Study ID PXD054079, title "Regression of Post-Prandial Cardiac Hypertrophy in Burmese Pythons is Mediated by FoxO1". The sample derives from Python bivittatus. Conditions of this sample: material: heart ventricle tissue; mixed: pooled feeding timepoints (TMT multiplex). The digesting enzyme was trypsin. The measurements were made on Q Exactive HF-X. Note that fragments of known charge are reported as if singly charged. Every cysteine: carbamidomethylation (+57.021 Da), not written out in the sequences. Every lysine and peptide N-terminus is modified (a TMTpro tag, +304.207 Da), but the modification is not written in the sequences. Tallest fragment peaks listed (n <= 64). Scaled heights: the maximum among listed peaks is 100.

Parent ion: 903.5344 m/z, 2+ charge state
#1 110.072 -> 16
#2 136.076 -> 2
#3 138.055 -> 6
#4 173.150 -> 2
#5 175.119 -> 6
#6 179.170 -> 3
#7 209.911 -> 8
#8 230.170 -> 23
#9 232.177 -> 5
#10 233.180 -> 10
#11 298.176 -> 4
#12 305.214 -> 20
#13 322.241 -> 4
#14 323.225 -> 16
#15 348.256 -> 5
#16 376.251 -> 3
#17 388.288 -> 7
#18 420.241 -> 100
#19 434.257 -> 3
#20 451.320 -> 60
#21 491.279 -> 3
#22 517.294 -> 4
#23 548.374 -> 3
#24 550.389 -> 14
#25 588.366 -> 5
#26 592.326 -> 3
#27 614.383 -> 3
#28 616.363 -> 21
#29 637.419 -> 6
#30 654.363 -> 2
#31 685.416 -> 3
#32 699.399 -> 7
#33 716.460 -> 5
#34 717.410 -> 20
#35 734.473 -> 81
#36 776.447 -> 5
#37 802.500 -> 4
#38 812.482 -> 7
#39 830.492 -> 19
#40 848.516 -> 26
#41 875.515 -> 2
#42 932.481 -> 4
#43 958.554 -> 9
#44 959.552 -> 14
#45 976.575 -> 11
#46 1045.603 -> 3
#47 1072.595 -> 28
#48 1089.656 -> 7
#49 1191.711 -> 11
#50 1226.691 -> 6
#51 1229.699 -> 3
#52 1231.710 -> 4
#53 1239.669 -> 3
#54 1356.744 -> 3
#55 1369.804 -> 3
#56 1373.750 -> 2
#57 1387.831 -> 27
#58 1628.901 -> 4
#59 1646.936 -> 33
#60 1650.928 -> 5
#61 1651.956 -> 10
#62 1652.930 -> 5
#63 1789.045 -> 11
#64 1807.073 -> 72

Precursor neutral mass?
1805.054 Da; that is (m/z − 1.00728) times 2.

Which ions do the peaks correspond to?
451.320 y1, 550.389 y2, 637.419 y3, 734.473 y4, 848.516 y5, 976.575 y6, 1089.656 y7, 420.241 b1, 517.294 b2, 616.363 b3, 717.410 b4, 830.492 b5, 958.554 b6, 1072.595 b7, 716.460 y4-H2O, 959.552 y6-NH3, 1369.804 y10-NH3, 699.399 b4-H2O, 812.482 b5-H2O, 588.366 a3, 802.500 a5, 298.176 internal PVT, 305.214 tag ion

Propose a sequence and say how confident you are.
{"DPVTLQNPSVK": "99%"}

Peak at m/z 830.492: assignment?
The signal at m/z 830.492 corresponds to b5, namely the first 5 residues (DPVTL), charge 1+.

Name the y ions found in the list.
y1, y2, y3, y4, y5, y6 and y7.

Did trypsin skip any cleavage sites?
No, none.